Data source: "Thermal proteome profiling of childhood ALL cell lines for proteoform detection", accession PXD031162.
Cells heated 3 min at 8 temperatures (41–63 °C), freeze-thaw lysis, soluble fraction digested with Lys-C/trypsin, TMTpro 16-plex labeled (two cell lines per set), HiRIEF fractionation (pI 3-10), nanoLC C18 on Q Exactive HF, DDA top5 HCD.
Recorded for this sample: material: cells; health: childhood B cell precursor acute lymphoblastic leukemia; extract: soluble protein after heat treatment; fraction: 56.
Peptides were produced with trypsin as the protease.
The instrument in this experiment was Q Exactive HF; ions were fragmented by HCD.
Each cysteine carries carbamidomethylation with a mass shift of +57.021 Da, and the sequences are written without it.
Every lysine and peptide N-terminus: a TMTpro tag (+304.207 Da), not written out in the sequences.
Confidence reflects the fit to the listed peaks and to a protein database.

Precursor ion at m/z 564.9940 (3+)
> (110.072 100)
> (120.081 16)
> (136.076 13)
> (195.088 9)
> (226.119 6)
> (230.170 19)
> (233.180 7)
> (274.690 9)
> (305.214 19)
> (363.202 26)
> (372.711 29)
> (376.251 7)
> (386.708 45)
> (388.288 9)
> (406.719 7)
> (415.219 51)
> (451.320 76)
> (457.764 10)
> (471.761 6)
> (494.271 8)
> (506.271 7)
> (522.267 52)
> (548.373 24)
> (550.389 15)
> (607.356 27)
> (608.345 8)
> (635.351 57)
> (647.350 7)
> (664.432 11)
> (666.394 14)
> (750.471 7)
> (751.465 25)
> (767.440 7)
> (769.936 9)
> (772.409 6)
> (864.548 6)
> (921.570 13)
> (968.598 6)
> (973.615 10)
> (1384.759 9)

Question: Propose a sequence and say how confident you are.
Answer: GCIHGLSNVK (high)

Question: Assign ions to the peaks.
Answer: 110.072 -> H immonium, 195.088 -> int HG, 305.214 -> intact tag, 386.708 -> b4 2+, 415.219 -> b5 2+, 451.320 -> y1, 471.761 -> b6 2+, 494.271 -> a2, 506.271 -> b7-H2O 2+, 522.267 -> b2, 550.389 -> y2, 607.356 -> a3, 635.351 -> b3, 664.432 -> y3, 751.465 -> y4, 772.409 -> b4, 864.548 -> y5, 921.570 -> y6

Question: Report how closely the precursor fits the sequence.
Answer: By calculation the m/z is 564.9952, which means an error of -2.1 ppm.